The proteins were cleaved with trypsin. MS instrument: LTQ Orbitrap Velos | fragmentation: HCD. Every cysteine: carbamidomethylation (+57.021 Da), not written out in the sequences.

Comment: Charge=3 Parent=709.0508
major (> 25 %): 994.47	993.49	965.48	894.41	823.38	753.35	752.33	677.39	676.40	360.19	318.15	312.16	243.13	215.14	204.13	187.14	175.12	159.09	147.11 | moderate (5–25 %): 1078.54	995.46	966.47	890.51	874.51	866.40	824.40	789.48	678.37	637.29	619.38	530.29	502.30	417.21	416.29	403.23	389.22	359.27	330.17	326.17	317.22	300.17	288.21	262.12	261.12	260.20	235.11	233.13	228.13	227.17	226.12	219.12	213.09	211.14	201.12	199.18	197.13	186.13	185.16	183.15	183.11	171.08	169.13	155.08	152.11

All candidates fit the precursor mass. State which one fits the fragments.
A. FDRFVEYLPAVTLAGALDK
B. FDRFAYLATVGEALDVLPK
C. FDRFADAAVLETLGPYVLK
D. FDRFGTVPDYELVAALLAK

C, namely FDRFADAAVLETLGPYVLK. Matches among the b and y ions: 1 for A, 1 for B, 10 for C and 2 for D.

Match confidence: almost certain, 99%
Interpreted peaks: y1 at 147.11; a2 at 235.11; y2 at 260.20; internal GPY at 318.15; y3 at 359.27; internal PYV at 360.19; y5 at 619.38; y6 at 676.40; b6 at 752.33; y7 at 789.48; b7 at 823.38; b8 at 894.41; a9 at 965.48; b9 at 993.49